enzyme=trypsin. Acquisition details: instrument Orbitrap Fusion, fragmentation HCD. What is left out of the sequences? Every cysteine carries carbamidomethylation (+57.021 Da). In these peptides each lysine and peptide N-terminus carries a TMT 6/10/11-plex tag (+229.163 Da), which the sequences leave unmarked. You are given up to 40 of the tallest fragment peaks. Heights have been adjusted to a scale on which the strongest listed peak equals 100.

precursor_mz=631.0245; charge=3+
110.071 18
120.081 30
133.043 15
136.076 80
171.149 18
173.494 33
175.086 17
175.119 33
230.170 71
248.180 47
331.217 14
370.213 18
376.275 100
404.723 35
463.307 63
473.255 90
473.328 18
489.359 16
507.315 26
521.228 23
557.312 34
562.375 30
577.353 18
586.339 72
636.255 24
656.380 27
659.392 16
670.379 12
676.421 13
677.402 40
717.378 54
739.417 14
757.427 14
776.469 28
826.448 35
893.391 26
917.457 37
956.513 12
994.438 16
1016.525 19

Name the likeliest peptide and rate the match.
TPEVTCVVVDVSK (99%)

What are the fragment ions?
376.275 = y1, 463.307 = y2, 562.375 = y3, 677.402 = y4, 776.469 = y5, 331.217 = b1, 557.312 = b3, 656.380 = b4, 757.427 = b5, 917.457 = b6, 1016.525 = b7, 659.392 = y4-H2O, 739.417 = b5-H2O, 133.043 = C(cam) immonium, 230.170 = intact tag